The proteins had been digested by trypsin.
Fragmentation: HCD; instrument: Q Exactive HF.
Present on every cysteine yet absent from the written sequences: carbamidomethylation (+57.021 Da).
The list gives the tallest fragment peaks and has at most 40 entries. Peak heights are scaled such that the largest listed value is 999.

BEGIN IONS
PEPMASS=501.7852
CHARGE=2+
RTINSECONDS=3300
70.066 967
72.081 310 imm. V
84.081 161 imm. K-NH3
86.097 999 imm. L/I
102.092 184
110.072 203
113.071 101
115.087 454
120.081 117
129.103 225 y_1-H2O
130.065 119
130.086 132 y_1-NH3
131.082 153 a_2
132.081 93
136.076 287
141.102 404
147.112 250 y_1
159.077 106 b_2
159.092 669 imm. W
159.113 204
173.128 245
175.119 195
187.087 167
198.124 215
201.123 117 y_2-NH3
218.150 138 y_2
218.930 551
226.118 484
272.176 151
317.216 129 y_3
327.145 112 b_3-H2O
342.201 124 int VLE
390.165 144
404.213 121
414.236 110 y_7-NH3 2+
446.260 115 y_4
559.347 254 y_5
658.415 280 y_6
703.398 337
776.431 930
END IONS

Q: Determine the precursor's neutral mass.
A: 1001.556 Da, found by subtracting 1.00728 from the m/z and multiplying the difference by 2.

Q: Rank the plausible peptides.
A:
  GTWVLEVAK (almost certain, 99%)